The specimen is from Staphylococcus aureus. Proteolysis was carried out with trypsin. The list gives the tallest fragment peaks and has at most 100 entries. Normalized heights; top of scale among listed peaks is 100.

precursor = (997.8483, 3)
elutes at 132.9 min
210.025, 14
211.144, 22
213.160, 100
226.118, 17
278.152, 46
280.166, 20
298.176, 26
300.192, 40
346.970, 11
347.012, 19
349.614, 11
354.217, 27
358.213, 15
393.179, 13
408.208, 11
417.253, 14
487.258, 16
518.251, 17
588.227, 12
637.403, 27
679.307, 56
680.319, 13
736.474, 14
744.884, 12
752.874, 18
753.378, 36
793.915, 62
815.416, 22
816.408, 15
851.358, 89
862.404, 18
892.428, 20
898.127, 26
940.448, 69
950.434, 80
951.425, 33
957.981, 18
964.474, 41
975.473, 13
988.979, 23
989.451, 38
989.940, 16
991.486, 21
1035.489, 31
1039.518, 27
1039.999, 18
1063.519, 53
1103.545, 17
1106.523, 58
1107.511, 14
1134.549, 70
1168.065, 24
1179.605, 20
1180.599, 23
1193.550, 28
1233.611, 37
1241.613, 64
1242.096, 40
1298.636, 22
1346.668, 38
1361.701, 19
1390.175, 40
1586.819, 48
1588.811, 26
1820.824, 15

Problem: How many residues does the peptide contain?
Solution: The peptide is 27 residues long.

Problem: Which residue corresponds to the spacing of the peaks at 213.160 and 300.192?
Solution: Taking the difference yields 87.032, in agreement with serine (S), residue mass 87.032.

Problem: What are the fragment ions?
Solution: 278.152 -> y2 +MK, 393.179 -> y3 +D, 679.307 -> y6 +TAN, 851.358 -> y8 +GD, 950.434 -> y9 +V, 1063.519 -> y10 +I, 1134.549 -> y11 +A, 1233.611 -> y12 +V, 1361.701 -> y13 +K, 1586.819 -> y15 +PQ, 793.915 -> y15^2+, 957.981 -> y18^2+ +NVD, 1039.518 -> y19^2+ +Y, 1103.545 -> y20^2+ +Q, 1168.065 -> y21^2+ +E, 1241.613 -> y22^2+ +F, 1346.668 -> y24^2+ +PL, 1390.175 -> y25^2+ +S, 213.160 -> b2 +VL, 300.192 -> b3 +S, 211.144 -> internal-PL, 226.118 -> internal-PQ, 280.166 -> internal-LSP-18, 298.176 -> internal-LSP, 354.217 -> internal-PQK, 358.213 -> internal-PLF, 487.258 -> internal-PLFE, 637.403 -> internal-PQKVAI

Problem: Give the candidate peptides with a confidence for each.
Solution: VLSPLFEQYNVDPQKVAIVGDTANDMK, very likely

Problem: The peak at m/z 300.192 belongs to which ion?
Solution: Ion b3 is the peak at m/z 300.192: the first 3 residues (VLS), charge 1+.

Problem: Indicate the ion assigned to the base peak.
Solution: mz=213.160; ion=b2; description=the first 2 residues (VL), charge 1+

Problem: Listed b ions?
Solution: b2 and b3.

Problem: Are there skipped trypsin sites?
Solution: 1 (after K15).